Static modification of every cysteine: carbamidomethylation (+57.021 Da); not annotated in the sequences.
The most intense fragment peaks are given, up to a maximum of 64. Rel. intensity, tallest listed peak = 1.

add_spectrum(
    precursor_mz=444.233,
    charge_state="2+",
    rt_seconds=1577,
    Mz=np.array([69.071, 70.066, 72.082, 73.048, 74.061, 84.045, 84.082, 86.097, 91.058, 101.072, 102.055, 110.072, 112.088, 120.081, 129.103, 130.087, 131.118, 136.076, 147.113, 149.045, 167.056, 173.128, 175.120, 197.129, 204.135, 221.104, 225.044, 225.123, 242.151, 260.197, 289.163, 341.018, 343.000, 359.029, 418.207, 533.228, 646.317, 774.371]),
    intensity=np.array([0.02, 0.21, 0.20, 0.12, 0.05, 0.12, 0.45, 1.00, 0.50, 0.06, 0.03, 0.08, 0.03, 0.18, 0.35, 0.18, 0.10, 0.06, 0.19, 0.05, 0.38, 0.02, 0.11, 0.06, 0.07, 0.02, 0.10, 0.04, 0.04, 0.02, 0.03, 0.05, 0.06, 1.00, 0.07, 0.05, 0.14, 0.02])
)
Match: IQIDENR
Estimated probability: 99%
Other possibilities: none
Modified residues: none | Molecular formula: C36H62N12O14 | Bonds covered: 6 of 6 | Observed mass: 886.451 Da | Order not fixed by the main ion series: none
Fragment ions: {"84.05": "Imm-E-H2O", "86.10": "Imm-L/I", "101.07": "Imm-Q", "102.06": "Imm-E", "112.09": "Imm-R-NH3", "175.12": "y1", "225.12": "b2-NH3", "242.15": "b2", "289.16": "y2", "418.21": "y3", "533.23": "y4", "646.32": "y5", "774.37": "y6"}

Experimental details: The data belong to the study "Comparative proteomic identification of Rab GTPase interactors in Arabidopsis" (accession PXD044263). Organism: Arabidopsis thaliana. Sample details: strain: Col-0; material: roots; treatment: naphthyl acetic acid; dose: 5 µM; time: 3 days after treatment (17 days growth); medium: 0.3x Murashige and Skoog, 1% sucrose, liquid; extract: anti-GFP co-immunoprecipitation of crosslinked microsomes. Proteins were cut into peptides with trypsin. Which instrument? Q Exactive.